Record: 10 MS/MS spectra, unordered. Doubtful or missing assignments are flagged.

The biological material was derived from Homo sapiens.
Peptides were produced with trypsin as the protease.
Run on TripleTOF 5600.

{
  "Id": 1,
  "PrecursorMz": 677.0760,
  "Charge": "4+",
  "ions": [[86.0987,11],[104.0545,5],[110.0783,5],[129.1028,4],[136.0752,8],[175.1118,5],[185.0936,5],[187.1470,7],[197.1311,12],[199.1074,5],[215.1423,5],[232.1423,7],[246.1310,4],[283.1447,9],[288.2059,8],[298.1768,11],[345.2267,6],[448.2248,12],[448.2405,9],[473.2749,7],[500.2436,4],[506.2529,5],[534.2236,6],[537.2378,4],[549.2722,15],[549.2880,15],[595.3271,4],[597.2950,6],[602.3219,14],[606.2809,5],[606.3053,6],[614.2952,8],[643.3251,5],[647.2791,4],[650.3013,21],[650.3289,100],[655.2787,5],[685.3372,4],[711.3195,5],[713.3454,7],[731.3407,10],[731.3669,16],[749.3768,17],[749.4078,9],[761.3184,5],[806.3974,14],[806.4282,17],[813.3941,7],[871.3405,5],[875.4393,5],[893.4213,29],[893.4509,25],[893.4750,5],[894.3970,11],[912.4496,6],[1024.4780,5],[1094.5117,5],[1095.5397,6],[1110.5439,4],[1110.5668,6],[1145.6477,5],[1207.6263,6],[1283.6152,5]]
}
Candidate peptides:
#1 YFTQGNC[Carbamidomethyl]VNLTEALSLYEEQLGR (confidence 90%)
Explained peaks: imm. L/I (86.0987) | imm. Y (136.0752) | y2 (232.1423) | a2 (283.1447) | y3 (345.2267) | y4 (473.2749) | y5 (602.3219) | b6 (711.3195) | y6-H2O (713.3454) | y6 (731.3669) | b7 (871.3405) | y10 (1207.6263)

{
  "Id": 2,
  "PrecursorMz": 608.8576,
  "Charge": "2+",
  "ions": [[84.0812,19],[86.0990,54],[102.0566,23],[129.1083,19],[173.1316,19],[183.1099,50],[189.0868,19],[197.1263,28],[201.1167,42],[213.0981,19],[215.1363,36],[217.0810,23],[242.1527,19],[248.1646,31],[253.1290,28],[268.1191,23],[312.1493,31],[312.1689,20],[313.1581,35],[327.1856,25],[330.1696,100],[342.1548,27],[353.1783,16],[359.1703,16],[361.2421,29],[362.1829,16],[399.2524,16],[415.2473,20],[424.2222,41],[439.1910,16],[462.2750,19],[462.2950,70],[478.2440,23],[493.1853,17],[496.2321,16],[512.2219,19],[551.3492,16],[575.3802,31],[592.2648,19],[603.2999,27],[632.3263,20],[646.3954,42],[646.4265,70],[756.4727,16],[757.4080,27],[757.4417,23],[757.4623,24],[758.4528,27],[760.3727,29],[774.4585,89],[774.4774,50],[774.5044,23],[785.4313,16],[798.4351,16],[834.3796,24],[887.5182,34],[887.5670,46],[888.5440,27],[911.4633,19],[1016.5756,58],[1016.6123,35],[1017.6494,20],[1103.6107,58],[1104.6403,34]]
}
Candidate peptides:
#1 LSEIQALTLTK (confidence 99%)
Explained peaks: imm. K-NH3 (84.0812) | imm. L/I (86.0990) | imm. E (102.0566) | a2 (173.1316) | b2-H2O (183.1099) | y2 (248.1646) | b3-H2O (312.1493) | b3 (330.1696) | y3 (361.2421) | y4 (462.2950) | y5 (575.3802) | y6 (646.4265) | y7-H2O (756.4727) | y7-NH3 (757.4417) | y7 (774.4774) | y8 (887.5670) | y9 (1016.6123) | y10 (1103.6107)

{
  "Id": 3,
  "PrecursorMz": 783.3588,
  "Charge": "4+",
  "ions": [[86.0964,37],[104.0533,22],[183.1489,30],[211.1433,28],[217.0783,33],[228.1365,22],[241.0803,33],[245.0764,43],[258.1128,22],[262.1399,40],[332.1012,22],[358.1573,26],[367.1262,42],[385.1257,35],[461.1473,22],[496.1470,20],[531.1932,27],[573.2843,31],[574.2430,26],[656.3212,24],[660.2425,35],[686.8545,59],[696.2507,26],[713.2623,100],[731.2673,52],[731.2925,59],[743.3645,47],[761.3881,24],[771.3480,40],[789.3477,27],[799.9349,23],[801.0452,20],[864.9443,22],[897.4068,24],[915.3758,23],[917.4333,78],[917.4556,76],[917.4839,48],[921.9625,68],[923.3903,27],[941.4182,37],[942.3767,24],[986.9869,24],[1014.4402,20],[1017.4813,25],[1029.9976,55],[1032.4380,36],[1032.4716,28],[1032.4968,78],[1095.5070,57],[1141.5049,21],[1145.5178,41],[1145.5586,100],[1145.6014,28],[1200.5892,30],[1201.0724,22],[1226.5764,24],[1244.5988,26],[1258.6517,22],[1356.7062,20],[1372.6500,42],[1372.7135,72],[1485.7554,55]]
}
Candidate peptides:
#1 EEGSEQAPLMSEDELINIIDGVLRDDDK (confidence 90%)
Explained peaks: imm. L/I (86.0964) | imm. M (104.0533) | int(PL-CO) (183.1489) | int(PL) (211.1433) | int(SE) (217.0783) | b2-H2O (241.0803) | int(ED) (245.0764) | y2 (262.1399) | int(DEL) (358.1573) | b4-H2O (385.1257) | int(SEDE) (461.1473) | y10++ (573.2843) | b6 (660.2425) | y12++ (686.8545) | b7-H2O (713.2623) | b7 (731.2925) | y6-H2O (743.3645) | y6 (761.3881) | y14++ (799.9349) | y8 (917.4556) | y16++ (921.9625) | b9-H2O (923.3903) | b9 (941.4182) | y18++ (1029.9976) | y9 (1032.4968) | y19++ (1095.5070) | b11-H2O (1141.5049) | y10 (1145.5586) | y21++ (1200.5892) | y11 (1258.6517) | y12 (1372.7135) | y13 (1485.7554)

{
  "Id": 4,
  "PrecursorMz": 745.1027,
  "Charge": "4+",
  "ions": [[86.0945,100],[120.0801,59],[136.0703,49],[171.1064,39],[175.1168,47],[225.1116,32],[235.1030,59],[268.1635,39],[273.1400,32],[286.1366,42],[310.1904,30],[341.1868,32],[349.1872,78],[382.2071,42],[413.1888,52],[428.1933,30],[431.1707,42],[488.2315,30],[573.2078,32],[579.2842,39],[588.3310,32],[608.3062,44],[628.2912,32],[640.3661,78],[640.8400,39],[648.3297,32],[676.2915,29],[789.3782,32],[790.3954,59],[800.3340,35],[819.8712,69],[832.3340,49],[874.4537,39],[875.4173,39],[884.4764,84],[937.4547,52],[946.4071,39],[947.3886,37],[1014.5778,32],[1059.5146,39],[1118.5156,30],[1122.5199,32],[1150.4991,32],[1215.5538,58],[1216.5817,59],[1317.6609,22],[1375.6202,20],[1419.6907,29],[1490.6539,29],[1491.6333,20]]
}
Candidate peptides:
#1 GLDFPAVNWVLQFDC[Carbamidomethyl]PEDANTYIHR (confidence 90%)
Explained peaks: imm. L/I (86.0945) | imm. F (120.0801) | y1 (175.1168) | int(PAV) (268.1635) | b3 (286.1366) | int(PAVN) (382.2071) | y4 (588.3310) | y7 (874.4537) | y9 (1118.5156) | y10 (1215.5538) | y11 (1375.6202) | y12 (1490.6539)

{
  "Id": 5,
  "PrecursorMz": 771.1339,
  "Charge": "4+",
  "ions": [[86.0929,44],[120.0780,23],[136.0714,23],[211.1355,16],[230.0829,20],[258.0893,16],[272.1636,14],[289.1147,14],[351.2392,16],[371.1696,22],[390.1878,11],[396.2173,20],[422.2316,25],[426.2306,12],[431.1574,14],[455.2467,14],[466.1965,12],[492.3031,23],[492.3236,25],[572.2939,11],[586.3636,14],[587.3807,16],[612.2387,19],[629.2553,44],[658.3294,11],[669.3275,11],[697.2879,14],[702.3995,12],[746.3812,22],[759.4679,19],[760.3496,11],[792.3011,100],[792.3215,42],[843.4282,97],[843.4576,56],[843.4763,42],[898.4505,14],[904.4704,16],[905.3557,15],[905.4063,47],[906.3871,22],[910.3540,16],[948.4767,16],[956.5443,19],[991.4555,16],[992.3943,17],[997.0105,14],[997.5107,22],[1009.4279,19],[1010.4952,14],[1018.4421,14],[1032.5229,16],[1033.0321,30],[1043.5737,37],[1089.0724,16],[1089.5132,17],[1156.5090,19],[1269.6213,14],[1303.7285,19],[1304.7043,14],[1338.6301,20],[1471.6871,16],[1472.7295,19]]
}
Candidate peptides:
#1 LPAPLPGLQDGEVEGHPVWALIYYC[Carbamidomethyl]MR (confidence 90%)
Explained peaks: y3 (466.1965) | b5 (492.3236) | y4-NH3 (612.2387) | y4 (629.2553) | b8 (759.4679) | y5 (792.3215) | y6 (905.4063) | b19++ (997.0105) | b19++ iso1 (997.5107) | b20++ (1032.5229) | b20++ iso1 (1033.0321) | b21++ (1089.0724) | y8 (1089.5132)

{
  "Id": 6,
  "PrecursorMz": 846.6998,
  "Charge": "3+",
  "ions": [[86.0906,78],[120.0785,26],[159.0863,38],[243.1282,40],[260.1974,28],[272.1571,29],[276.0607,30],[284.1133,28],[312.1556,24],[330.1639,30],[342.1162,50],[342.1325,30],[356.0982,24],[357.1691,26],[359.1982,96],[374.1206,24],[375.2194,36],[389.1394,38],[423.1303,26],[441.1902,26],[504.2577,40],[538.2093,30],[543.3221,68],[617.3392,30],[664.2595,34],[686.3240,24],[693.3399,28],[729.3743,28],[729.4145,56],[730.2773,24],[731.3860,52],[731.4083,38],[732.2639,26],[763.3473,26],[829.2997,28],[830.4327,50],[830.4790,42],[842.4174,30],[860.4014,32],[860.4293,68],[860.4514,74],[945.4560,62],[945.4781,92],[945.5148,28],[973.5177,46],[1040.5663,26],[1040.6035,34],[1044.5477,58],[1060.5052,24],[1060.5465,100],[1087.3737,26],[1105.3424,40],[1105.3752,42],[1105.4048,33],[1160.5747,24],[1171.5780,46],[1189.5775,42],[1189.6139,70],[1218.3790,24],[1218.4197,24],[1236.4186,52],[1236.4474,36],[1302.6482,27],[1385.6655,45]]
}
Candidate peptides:
#1 ATEDGEEDEEMIESIENLEDLK (confidence 99%)
Explained peaks: y2 (260.1974) | int(IES-H2O) (312.1556) | int(IES) (330.1639) | y3 (375.2194) | y4 (504.2577) | y5 (617.3392) | y6 (731.3860) | b7 (732.2639) | b8-H2O (829.2997) | y7-H2O (842.4174) | y7 (860.4293) | y8 (973.5177) | y9 (1060.5465) | b10-H2O (1087.3737) | b10 (1105.3752) | y10-H2O (1171.5780) | y10 (1189.5775) | b11-H2O (1218.4197) | b11 (1236.4186) | y11 (1302.6482)

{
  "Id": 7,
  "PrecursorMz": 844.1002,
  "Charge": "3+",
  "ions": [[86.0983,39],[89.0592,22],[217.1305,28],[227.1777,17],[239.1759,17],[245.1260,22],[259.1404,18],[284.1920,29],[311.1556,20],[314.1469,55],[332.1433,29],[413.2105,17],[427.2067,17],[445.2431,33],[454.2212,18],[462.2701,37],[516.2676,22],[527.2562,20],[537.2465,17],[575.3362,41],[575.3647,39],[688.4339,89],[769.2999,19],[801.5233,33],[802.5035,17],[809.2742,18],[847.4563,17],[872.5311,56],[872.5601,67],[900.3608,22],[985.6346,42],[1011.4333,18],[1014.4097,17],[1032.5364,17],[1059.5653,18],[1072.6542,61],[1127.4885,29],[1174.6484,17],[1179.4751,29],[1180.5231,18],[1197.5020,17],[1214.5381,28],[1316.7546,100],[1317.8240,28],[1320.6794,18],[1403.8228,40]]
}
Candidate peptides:
#1 VGQQGDSNNNLSPFSIALLLSVTR (confidence 90%)
Explained peaks: imm. L/I (86.0983) | int(PF) (245.1260) | y2-NH3 (259.1404) | int(GQQ) (314.1469) | b4 (413.2105) | y4-NH3 (445.2431) | y4 (462.2701) | y6 (688.4339) | b8-NH3 (769.2999) | y7 (801.5233) | y8 (872.5601) | y9 (985.6346) | b10 (1014.4097) | y20++ (1059.5653) | y10 (1072.6542) | b11 (1127.4885) | b12-NH3 (1197.5020) | b12 (1214.5381) | y13 (1403.8228)

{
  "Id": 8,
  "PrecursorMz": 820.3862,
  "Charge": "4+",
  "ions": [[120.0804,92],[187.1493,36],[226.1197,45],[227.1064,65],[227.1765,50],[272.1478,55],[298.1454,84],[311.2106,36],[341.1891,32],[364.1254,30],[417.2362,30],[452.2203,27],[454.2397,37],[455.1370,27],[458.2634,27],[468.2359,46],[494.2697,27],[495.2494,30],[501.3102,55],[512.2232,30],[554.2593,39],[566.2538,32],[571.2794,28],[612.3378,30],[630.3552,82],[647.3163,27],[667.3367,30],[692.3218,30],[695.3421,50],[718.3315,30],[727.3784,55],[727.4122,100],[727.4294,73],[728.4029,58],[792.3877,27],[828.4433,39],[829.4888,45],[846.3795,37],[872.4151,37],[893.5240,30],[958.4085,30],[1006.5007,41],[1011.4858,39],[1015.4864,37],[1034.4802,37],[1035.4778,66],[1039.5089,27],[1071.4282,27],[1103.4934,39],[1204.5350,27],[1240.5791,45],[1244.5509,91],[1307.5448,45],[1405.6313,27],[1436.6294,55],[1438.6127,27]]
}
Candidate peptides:
#1 QFRPPMGGYC[Carbamidomethyl]IEFPAGLIDDGETPEAAALR (confidence 60%)
Explained peaks: imm. F (120.0804) | y5 (501.3102) | y6-H2O (612.3378) | y6 (630.3552) | y7 (727.4122) | y8 (828.4433) | b9 (1034.4802) | y12 (1244.5509) | b12 (1436.6294)

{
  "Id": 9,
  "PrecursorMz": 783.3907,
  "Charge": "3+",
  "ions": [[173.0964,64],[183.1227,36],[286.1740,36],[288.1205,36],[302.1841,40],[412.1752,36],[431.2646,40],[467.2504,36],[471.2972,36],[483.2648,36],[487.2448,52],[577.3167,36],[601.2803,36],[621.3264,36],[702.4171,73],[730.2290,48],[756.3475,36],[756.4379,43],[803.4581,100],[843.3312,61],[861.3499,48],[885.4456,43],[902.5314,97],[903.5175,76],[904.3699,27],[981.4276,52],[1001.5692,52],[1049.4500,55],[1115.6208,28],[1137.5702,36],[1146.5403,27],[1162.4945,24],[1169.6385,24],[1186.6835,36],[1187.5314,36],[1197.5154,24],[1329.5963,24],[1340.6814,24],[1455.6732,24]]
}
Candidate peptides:
#1 AESC[Carbamidomethyl]QGDLSTLANVVTSLANLGK (confidence 90%)
Explained peaks: b3 (288.1205) | y4 (431.2646) | y7 (702.4171) | y8 (803.4581) | b8-H2O (843.3312) | b8 (861.3499) | y9 (902.5314) | y11 (1115.6208) | b11 (1162.4945) | y12-NH3 (1169.6385) | y12 (1186.6835) | b13-H2O (1329.5963)

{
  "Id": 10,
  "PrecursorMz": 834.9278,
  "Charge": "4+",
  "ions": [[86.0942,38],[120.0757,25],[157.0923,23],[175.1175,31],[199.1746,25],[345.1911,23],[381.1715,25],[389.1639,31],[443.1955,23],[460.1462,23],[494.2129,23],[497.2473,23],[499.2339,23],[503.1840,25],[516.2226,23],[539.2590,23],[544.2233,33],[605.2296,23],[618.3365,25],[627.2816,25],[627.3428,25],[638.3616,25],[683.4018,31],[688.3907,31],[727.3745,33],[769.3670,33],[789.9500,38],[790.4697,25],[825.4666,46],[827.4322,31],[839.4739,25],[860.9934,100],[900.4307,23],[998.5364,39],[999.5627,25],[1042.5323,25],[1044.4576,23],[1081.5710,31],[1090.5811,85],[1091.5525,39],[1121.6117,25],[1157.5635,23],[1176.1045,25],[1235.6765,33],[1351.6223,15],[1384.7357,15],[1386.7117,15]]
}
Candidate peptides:
#1 ITWDELAASGLPSC[Carbamidomethyl]DAAVNLAGENILNPLRR (confidence 90%)
Explained peaks: imm. L/I (86.0942) | y1 (175.1175) | int(PSC[Carbamidomethyl]D) (460.1462) | y11-NH3++ (618.3365) | b5-H2O (627.2816) | y5-NH3 (638.3616) | y12++ (683.4018) | y20+++ (727.3745) | y14++ (789.9500) | y15++ (825.4666) | y16++ (860.9934) | b8 (900.4307) | y18++ (998.5364) | y20-H2O++ (1081.5710) | y20++ (1090.5811) | b11 (1157.5635) | y11-NH3 (1235.6765)